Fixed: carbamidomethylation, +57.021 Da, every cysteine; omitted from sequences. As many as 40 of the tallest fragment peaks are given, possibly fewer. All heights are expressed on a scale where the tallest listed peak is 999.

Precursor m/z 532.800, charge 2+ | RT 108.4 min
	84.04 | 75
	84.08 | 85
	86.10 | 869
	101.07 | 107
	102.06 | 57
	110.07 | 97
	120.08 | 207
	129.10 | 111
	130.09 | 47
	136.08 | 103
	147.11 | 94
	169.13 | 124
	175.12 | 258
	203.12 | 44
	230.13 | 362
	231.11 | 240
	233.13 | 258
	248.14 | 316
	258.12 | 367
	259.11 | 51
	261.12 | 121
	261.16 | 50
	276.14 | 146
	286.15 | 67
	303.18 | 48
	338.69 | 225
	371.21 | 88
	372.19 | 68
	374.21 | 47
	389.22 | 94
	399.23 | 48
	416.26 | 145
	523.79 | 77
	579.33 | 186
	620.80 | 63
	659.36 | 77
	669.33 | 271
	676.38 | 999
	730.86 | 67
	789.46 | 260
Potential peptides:
#1 QFLPYLQR, 99%
Mods: none
Formula: C51H77N13O12
Monoisotopic mass: 1063.5815 Da
Matched intensity: 75%
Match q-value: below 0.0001
Organism: Caenorhabditis elegans
Fragment assignments:
	84.04 | 75 <imm. Q-NH3>
	84.08 | 85 <?>
	86.10 | 869 <imm. L/I>
	101.07 | 107 <a1>
	102.06 | 57 <?>
	110.07 | 97 <?>
	120.08 | 207 <imm. F>
	129.10 | 111 <?>
	130.09 | 47 <?>
	136.08 | 103 <imm. Y>
	147.11 | 94 <?>
	169.13 | 124 <?>
	175.12 | 258 <y1>
	203.12 | 44 <?>
	230.13 | 362 <?>
	231.11 | 240 <?>
	233.13 | 258 <int(PY-CO)>
	248.14 | 316 <a2>
	258.12 | 367 <b2-H2O>
	259.11 | 51 <b2-NH3>
	261.12 | 121 <int(PY)>
	261.16 | 50 <?>
	276.14 | 146 <b2>
	286.15 | 67 <y2-NH3>
	303.18 | 48 <y2>
	338.69 | 225 <y5(2+)>
	371.21 | 88 <b3-H2O>
	372.19 | 68 <b3-NH3>
	374.21 | 47 <int(LPY)>
	389.22 | 94 <b3>
	399.23 | 48 <y3-NH3>
	416.26 | 145 <y3>
	523.79 | 77 <prec-H2O(2+)>
	579.33 | 186 <y4>
	620.80 | 63 <?>
	659.36 | 77 <?>
	669.33 | 271 <?>
	676.38 | 999 <y5>
	730.86 | 67 <?>
	789.46 | 260 <y6>

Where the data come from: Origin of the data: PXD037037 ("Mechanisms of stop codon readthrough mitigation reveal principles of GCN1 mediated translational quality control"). Species listed for the study: Caenorhabditis elegans and Homo sapiens. Digestion: trypsin. Instrument and fragmentation method: Q Exactive HF, HCD.